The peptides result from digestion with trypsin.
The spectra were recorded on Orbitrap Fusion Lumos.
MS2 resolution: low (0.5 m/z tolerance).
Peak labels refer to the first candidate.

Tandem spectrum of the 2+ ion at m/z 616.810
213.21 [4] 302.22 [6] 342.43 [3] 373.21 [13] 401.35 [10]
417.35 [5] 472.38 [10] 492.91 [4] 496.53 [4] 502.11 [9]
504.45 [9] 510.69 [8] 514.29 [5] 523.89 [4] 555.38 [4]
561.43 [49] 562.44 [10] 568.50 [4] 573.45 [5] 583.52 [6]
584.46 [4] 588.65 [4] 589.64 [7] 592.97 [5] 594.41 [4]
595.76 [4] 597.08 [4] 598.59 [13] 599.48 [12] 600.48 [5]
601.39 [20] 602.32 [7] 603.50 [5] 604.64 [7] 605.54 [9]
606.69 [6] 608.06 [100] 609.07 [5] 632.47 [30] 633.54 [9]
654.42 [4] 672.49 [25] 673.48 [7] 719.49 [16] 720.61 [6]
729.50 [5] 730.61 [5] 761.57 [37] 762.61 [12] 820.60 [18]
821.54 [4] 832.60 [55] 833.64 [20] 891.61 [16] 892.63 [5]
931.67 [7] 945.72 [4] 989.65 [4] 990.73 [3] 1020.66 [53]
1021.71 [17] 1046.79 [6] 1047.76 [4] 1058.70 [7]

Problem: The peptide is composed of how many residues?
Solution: 12 residues in total.

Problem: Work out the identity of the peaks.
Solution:
417.35: y3 +ELR
504.45: y4 +S
561.43: y5 +G
632.47: y6 +A
761.57: y7 +E
832.60: y8 +A
931.67: y9 +V
1046.79: y10 +D
523.89: y10^2
302.22: b3 +VSD
401.35: b4 +V
472.38: b5 +A
601.39: b6 +E
672.49: b7 +A
729.50: b8 +G
1058.70: b11 +SEL
654.42: b7-H2O
573.45: a6
608.06: p-H2O^2
562.44: y5 iso1
602.32: b6 iso1
633.54: y6 iso1
673.48: b7 iso1
762.61: y7 iso1
833.64: y8 iso1
1047.76: y10 iso1

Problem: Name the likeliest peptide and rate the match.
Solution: VSDVAEAGSELR
Confidence: confident, 99%

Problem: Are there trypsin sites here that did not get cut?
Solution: Missed cleavages: none.

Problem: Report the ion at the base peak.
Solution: Identity of m/z 608.06: p-H2O^2 - the whole peptide after loss of water.

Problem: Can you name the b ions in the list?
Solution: b3, b4, b5, b6, b7, b8 and b11.

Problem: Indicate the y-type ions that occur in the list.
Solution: y3, y4, y5, y6, y7, y8, y9 and y10.